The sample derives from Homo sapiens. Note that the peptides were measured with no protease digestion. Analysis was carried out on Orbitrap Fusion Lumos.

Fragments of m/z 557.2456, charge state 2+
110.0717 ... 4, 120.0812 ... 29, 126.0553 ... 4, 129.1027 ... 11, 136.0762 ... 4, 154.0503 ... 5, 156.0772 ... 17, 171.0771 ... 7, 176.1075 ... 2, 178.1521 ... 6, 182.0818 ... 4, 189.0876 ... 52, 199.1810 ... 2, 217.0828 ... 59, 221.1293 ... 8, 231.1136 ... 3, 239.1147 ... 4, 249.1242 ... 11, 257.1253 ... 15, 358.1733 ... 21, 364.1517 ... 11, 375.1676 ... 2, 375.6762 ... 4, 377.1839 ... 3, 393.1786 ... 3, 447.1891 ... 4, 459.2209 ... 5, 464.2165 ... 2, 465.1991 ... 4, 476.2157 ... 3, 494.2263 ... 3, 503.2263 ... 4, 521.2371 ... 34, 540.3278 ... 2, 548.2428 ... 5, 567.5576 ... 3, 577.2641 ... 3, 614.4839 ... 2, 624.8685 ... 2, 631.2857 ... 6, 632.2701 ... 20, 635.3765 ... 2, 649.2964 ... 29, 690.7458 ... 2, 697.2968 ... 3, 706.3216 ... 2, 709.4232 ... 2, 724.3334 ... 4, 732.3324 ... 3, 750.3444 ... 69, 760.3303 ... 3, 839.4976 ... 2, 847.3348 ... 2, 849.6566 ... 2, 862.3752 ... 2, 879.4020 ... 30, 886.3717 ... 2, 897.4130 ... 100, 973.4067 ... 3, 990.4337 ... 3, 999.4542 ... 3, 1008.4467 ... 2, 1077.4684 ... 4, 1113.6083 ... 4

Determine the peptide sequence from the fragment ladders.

Precursor: m/z 557.2456; charge: 2+; neutral mass: 1112.477 Da.

y series (read from the C-terminus; start 19.018, water plus a proton):
y1 156.0772: +137.0594 = H
y2 257.1253: +101.0481 = T
y3 358.1733: +101.0480 = T
y4 521.2371: +163.0638 = Y
y5 649.2964: +128.0593 = Q
y6 750.3444: +101.0480 = T
y7 897.4130: +147.0686 = F
From the last y ion to the intact peptide (MH+): 216.07 = tentatively D + T, or E + S, order unknown

b ladder, starting at 1.007 for a proton, read from the N-terminus:
b2 217.0828: +216.0755 = tentatively C + L/I, or D + T, or E + S, order unknown
b3 364.1517: +147.0689 = F
b4 465.1991: +101.0474 = T

Result: [gap 216.0755]FTQYTTH, incomplete where a mass is shown.

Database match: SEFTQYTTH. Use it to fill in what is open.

SE weighs 216.075, for the gap of 216.0755.
Calculated mass 1112.477 Da; observed 1112.477 Da.

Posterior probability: 99%
Interpreted peaks: y7 (897.4130) | y6 (750.3444) | b2 (217.0828) | a2 (189.0876) | y4 (521.2371) | y7-H2O (879.4020) | y5 (649.2964) | imm F (120.0812) | y3 (358.1733) | y5-NH3 (632.2701) | y1 (156.0772) | y2 (257.1253) | b3 (364.1517) | int(FT) (249.1242) | int(FT-CO) (221.1293) | y5-H2O (631.2857) | precursor-H2O 2+ (548.2428) | b4-H2O (447.1891) | imm H (110.0717) | b4 (465.1991) | y6 2+ (375.6762) | y2-H2O (239.1147) | imm Y (136.0762) | y4-H2O (503.2263) | y6-H2O (732.3324) | int(TQYT) (494.2263) | int(FT-H2O) (231.1136) | int(FTQ) (377.1839) | int(TQY) (393.1786) | y8-H2O (1008.4467) | int(TQY-H2O) (375.1676)